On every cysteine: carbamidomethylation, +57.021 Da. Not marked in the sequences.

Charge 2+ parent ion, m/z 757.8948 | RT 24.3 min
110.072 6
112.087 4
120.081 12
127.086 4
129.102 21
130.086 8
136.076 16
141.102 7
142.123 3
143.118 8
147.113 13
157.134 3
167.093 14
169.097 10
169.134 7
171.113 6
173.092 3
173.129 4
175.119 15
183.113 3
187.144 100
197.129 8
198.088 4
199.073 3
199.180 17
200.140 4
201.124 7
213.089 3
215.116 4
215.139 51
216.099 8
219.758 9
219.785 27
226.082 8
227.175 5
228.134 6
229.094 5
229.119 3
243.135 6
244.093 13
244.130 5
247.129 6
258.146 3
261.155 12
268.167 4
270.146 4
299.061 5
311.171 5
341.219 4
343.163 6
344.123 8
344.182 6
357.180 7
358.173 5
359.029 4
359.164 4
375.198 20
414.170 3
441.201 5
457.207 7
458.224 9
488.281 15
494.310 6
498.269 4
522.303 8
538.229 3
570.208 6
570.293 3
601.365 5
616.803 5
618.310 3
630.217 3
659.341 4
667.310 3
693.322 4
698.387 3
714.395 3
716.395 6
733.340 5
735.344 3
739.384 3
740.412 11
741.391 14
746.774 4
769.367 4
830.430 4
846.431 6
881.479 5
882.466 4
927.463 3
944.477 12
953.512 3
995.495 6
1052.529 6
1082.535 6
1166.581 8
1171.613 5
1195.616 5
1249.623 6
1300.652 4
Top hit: TLENINNDIINNK 0.99
Modifications: none | Molecular formula: C63H107N19O24 | Precursor mass error: +0.9 ppm | Bonds covered: 11 of 12 | Measured neutral mass: 1513.775 Da | Order not shown by the fragments: T1-L2
Ion assignments:
147.11,y1 +K
261.16,y2 +N
375.20,y3 +N
488.28,y4 +I
601.37,y5 +I
716.40,y6 +D
830.43,y7 +N
944.48,y8 +N
1171.61,y10 +NI
1300.65,y11 +E
215.14,b2 +TL
344.18,b3 +E
458.22,b4 +N
129.10,y1-18
130.09,y1-17
244.13,y2-17
358.17,y3-17
698.39,y6-18
197.13,b2-18
441.20,b4-17
187.14,a2
341.22,internal IIN
343.16,internal NDI
457.21,internal INND

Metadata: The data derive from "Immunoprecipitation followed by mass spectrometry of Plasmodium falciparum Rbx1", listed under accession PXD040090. The sample was prepared from Plasmodium falciparum 3D7. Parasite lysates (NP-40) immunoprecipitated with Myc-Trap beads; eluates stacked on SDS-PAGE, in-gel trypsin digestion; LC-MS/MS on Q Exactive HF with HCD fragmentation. The peptides result from digestion with trypsin. Peptides were fragmented with HCD and the spectra were recorded on Q Exactive HF.